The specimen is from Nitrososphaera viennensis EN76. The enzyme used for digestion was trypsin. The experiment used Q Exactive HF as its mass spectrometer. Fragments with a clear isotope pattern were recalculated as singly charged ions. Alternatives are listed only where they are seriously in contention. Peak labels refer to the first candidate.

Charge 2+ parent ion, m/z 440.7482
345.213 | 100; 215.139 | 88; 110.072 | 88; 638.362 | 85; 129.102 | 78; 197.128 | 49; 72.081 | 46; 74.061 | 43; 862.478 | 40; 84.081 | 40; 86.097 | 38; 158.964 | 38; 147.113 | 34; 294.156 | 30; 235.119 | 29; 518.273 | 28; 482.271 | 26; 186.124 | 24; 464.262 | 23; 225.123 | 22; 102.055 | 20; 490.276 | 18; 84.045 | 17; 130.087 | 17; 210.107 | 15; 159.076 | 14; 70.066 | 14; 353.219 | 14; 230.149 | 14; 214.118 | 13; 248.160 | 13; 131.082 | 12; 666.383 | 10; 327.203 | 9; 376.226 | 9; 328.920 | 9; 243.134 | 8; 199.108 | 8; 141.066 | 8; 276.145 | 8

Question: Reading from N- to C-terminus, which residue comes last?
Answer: Lysine, K.

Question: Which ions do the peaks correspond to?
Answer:
y1: 147.113
y2: 248.160
y3: 345.213
y4: 482.271
y6: 638.362
y7++: 376.226
b2: 243.134
y1-H2O: 129.102
y1-NH3: 130.087
y2-H2O: 230.149
y3-H2O: 327.203
y4-H2O: 464.262
b2-H2O: 225.123
b5-H2O: 518.273
a1: 102.055
a2: 215.139
PT internal: 199.108
HP internal: 235.119
GVH internal: 294.156
imm P: 70.066
imm V: 72.081
imm T: 74.061
imm E-H2O: 84.045
imm K-NH3: 84.081
imm L/I: 86.097
imm H: 110.072

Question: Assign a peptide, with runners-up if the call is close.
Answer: ELGVHPTK
Posterior probability: 99%

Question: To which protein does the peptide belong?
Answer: Putative chaperonin Hsp60/Cpn60/TCP-1 (NVIE_014730, A0A060HGG3), residues 119 to 126.